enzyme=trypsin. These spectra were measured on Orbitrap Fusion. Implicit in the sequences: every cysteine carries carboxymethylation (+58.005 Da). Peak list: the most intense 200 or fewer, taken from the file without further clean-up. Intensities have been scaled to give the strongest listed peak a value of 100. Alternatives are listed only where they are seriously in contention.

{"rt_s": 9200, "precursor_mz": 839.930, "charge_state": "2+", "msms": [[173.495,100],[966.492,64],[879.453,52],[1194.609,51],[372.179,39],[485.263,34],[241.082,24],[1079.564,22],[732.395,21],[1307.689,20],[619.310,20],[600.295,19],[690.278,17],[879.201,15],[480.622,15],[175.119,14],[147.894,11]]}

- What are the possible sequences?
  [Acetyl]-SEILDLSFLSEVER [0.99]

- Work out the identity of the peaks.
  175.119 (y1), 241.082 (b2-H2O), 372.179 (b3), 485.263 (b4), 600.295 (b5), 619.310 (y5), 732.395 (y6), 879.453 (y7), 966.492 (y8), 1079.564 (y9), 1194.609 (y10), 1307.689 (y11)

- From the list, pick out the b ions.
  b3, b4 and b5.

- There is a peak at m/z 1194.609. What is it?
  The peak at m/z 1194.609 belongs to y10, i.e. the last 10 residues (DLSFLSEVER), charge 1+.